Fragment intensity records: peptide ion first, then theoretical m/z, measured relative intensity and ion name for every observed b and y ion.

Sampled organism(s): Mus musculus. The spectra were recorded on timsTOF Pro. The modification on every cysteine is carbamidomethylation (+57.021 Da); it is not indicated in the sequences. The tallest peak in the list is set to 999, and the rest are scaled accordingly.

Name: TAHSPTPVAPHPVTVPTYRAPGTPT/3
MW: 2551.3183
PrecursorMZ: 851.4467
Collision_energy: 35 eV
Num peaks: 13
310.151 279 b3+
397.183 864 b4+
530.775 605 y10++
548.780 442 b11++
646.841 519 b13++
728.893 845 y14++
746.899 999 b15++
845.949 672 y16++
862.442 211 y8+
881.468 672 y17++
1060.542 855 y10+
1078.579 778 y21++
1096.553 317 b11+

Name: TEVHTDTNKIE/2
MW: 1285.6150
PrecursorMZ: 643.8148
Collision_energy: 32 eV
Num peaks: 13
330.166 104 b3+
389.239 368 y3+
467.225 273 b4+
503.282 94 y4+
568.273 377 b5+
683.299 415 b6+
719.357 471 y6+
784.347 405 b7+
820.405 679 y7+
898.390 349 b8+
957.464 999 y8+
1026.485 650 b9+
1056.532 424 y9+

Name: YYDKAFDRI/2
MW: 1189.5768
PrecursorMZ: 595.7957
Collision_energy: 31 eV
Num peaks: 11
327.134 125 b2+
403.230 324 y3+
442.161 420 b3+
550.298 710 y4+
570.256 295 b4+
621.336 999 y5+
641.293 607 b5+
749.430 760 y6+
864.457 772 y7+
903.388 216 b7+
1027.521 51 y8+

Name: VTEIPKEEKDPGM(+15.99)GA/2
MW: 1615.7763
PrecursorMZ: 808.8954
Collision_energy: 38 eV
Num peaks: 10
330.166 999 b3+
443.250 464 b4+
448.186 761 y5+
563.213 464 y6+
691.308 630 y7+
797.440 416 b7+
820.351 535 y8+
949.393 345 y9+
1054.578 523 b9+
1077.488 500 y10+

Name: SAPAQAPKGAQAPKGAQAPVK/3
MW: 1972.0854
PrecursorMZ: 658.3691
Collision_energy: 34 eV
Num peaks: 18
327.166 403 b4+
414.271 999 y4+
448.272 666 y9++
526.262 386 b6+
652.359 745 b14++
670.388 587 y7+
724.423 719 y15++
751.410 631 b8+
759.941 359 y16++
780.418 727 b17++
798.483 771 y8+
815.937 683 b18++
823.970 710 y17++
859.489 543 y18++
879.468 473 b10+
895.536 175 y9+
908.015 552 y19++
966.573 307 y10+

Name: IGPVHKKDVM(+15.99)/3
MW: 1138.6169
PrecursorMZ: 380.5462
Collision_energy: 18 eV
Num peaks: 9
380.149 212 y3+
436.737 148 y7++
485.263 253 y8++
487.793 154 b9++
508.244 160 y4+
513.774 999 y9++
636.339 134 y5+
773.397 168 y6+
872.466 174 y7+

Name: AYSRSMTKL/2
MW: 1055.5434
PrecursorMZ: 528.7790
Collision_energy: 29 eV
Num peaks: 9
361.245 400 y3+
478.241 670 b4+
565.273 383 b5+
579.317 119 y5+
696.313 810 b6+
735.418 238 y6+
797.361 999 b7+
822.450 405 y7+
925.456 416 b8+

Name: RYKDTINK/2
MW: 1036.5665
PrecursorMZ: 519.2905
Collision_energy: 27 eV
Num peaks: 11
320.172 185 b2+
374.240 175 y3+
448.267 172 b3+
475.287 699 y4+
563.294 546 b4+
590.314 192 y5+
664.341 481 b5+
718.409 115 y6+
777.425 999 b6+
881.473 146 y7+
891.468 400 b7+

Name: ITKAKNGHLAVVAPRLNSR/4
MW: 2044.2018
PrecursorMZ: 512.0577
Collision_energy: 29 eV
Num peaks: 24
371.720 317 y6++
407.238 364 y7++
414.271 107 b4+
425.748 386 b8++
456.772 390 y8++
482.290 261 b9++
489.278 81 y4+
506.307 257 y9++
517.809 274 b10++
541.825 999 y10++
598.367 519 y11++
645.379 429 y5+
666.897 214 y12++
695.407 334 y13++
742.432 154 y6+
752.429 356 y14++
778.973 227 b15++
813.469 210 y7+
816.476 201 y15++
850.489 39 b8+
851.995 403 y16++
892.536 343 b17++
912.537 291 y8+
1082.643 184 y10+

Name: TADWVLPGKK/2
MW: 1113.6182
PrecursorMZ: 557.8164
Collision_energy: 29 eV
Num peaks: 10
332.229 161 y3+
429.282 999 y4+
474.198 546 b4+
542.366 430 y5+
573.267 453 b5+
641.434 577 y6+
686.351 630 b6+
827.514 515 y7+
942.541 400 y8+
1013.578 269 y9+